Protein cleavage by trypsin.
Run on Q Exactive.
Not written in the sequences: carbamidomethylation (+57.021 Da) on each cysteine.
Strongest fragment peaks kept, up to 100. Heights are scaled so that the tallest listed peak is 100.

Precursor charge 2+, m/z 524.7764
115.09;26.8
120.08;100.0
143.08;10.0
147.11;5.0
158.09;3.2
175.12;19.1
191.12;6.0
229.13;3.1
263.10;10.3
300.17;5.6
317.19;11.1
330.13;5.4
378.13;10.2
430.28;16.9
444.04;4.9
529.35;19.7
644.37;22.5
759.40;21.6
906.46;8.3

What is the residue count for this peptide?
It has 10 residues.

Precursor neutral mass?
1047.538 Da, which is the difference m/z − 1.00728 multiplied by 2.

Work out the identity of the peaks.
175.12 is y1, 317.19 is y3, 430.28 is y4, 529.35 is y5, 644.37 is y6, 759.40 is y7, 906.46 is y8, 143.08 is b2, 158.09 is y1-NH3, 229.13 is y2-NH3, 300.17 is y3-NH3, 115.09 is a2, 263.10 is int. FD, 330.13 is int. DDV, 378.13 is int. FDD, 120.08 is imm F

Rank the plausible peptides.
AAFDDVIAAR 99%

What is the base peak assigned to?
m/z 120.08 corresponds to imm F, i.e. the immonium ion of phenylalanine.

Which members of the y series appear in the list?
y1, y3, y4, y5, y6, y7 and y8.

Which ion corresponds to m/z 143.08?
The ion b2 gives the peak at m/z 143.08; it corresponds to the first 2 residues (AA), charge 1+.

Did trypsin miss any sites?
No, none.